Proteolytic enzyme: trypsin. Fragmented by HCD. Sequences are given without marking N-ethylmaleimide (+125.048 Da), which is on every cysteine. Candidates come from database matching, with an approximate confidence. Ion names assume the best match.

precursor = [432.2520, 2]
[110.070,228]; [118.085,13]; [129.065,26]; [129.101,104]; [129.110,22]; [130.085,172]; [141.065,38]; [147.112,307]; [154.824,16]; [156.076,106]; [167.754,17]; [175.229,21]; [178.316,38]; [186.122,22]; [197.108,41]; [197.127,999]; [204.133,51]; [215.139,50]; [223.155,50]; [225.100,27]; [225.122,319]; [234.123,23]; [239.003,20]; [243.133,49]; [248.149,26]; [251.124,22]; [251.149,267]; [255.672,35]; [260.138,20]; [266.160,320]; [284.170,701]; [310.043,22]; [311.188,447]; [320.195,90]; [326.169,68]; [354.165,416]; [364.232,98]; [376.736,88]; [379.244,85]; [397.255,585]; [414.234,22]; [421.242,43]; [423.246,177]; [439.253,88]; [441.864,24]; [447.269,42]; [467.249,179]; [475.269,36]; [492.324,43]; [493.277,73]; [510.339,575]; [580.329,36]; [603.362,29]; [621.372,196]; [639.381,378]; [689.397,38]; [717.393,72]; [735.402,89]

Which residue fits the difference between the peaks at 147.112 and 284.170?
The residue matching the gap of 137.058 is histidine (H), residue mass 137.059.

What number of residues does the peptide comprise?
It contains 7 residues.

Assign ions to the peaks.
147.11 = y1 +K, 284.17 = y2 +H, 397.26 = y3 +L, 510.34 = y4 +L, 255.67 = y4++, 639.38 = y5 +E, 320.20 = y5++, 376.74 = y6++ +L, 225.12 = b2 +[-17.0265]-QL, 354.17 = b3 +E, 467.25 = b4 +L, 580.33 = b5 +L, 717.39 = b6 +H, 129.10 = y1-H2O, 130.09 = y1-NH3, 266.16 = y2-H2O, 379.24 = y3-H2O, 492.32 = y4-H2O, 621.37 = y5-H2O, 311.19 = y5-H2O++, 197.13 = a2, 326.17 = a3, 439.25 = a4, 689.40 = a6, 423.25 = prec-H2O++, 215.14 = internal LE-CO, 223.16 = internal LH-CO, 243.13 = internal LE, 251.15 = internal LH, 364.23 = internal LLH, 493.28 = internal ELLH, 110.07 = Imm-H

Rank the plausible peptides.
  [-17.0265]-QLELLHK, 0.99

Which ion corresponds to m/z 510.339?
m/z 510.339 is y4: the last 4 residues (LLHK), charge 1+.